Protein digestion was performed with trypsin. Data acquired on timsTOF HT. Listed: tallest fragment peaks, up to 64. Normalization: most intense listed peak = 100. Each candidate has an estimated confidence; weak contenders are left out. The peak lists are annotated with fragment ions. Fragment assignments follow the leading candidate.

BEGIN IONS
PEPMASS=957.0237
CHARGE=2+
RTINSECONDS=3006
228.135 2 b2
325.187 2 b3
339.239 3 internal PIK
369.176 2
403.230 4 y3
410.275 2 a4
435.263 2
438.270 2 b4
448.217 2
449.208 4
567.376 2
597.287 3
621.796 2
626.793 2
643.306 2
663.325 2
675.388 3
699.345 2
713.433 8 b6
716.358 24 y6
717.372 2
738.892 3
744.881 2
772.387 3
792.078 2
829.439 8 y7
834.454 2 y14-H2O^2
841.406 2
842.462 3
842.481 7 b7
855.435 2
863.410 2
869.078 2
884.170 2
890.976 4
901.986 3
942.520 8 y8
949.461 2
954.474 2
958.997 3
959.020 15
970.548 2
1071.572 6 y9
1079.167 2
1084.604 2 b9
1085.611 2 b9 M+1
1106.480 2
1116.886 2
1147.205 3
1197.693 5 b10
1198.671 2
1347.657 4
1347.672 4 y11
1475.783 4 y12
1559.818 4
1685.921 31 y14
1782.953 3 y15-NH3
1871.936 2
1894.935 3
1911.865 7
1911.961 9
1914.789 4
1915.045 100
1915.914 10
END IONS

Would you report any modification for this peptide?
Yes; deamidation on Q7.

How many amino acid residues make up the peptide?
Peptide length = 16 residues.

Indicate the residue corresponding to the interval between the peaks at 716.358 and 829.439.
Measured gap 113.081 versus residue mass 113.084: a match to leucine or isoleucine (L/I).

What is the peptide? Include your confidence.
INPIKFQ[+0.9840]EILPTDIDR
Confidence in the match: almost certain, 99%

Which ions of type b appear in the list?
b2, b3, b4, b6, b7, b9 and b10.

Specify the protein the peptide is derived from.
DUF4468 domain-containing protein (D1632_10420, A0A3M7LDC8), residues 71 to 86.

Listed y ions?
y3, y6, y7, y8, y9, y11, y12 and y14.

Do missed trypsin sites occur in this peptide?
n = 1; after K5.